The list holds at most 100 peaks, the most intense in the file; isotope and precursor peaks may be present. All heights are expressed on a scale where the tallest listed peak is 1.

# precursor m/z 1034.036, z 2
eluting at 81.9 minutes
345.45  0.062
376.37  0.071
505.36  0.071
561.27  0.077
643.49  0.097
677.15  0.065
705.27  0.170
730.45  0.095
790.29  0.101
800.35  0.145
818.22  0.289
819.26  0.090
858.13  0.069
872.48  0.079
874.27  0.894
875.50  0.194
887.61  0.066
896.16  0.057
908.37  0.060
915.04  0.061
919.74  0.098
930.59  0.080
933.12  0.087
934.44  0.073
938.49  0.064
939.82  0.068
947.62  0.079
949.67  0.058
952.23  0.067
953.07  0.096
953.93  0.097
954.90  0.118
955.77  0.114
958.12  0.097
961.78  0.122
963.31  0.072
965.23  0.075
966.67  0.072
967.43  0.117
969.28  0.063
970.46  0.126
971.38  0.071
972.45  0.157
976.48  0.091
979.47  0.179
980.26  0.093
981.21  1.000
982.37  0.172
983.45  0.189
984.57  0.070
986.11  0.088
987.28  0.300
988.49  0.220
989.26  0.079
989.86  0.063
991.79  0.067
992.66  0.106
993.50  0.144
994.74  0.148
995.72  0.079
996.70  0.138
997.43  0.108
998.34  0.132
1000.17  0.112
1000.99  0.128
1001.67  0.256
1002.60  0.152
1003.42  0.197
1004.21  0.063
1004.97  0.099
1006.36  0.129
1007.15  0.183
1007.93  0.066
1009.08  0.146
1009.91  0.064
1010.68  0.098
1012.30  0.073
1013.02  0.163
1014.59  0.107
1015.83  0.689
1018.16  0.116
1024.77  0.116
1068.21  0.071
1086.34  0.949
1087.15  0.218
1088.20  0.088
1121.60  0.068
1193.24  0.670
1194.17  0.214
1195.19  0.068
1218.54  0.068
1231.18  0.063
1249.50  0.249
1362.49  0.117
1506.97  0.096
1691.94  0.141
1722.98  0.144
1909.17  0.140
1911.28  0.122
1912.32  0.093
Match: (+229.16)-DSEGSLYPDGSSGPLK(+229.16)
Reliability: confident
Mods: a TMT 6/10/11-plex tag on the N-terminus and a TMT 6/10/11-plex tag on K16 | Chemical formula: C84[13C]8H145N19[15N]2O32 | Theoretical neutral mass: 2066.0574 Da | Bond coverage: 4 of 15 | From protein: Hephaestin (HEPH, Q9BQS7) | Position in protein: 135-150 | Taxon: Homo sapiens | Measured neutral mass: 2066.057 Da | Order not shown by the fragments: D1-S5, P8-D9, G10-K16
Peaks accounted for: a(5) = 677.15; a(6) = 790.29; y(6)-NH3 or b(6)-H2O = 800.35; b(6) = 818.22; b(6) 13C = 819.26; y(7) = 874.27; b(7)-H2O = 963.31; b(7) = 981.21; b(7) 13C = 982.37; precursor-H2O 2+ = 1024.77; y(9) = 1086.34; y(9) 13C = 1087.15; b(9) = 1193.24; b(9) 13C = 1194.17; y(10) = 1249.50; y(11) = 1362.49

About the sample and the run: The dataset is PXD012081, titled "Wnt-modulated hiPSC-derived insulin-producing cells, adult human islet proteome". The sample was sourced from Homo sapiens. Sample details: run type: fraction series; material: hiPSC-derived pancreatic endocrine cells and adult pancreatic islets (mixed in TMT pool); extract: basic pH reversed-phase peptide fraction. Digest: trypsin. The instrument in this experiment was Orbitrap Fusion; ions were fragmented by CID. The fragment scans are low resolution (about ±0.5 m/z).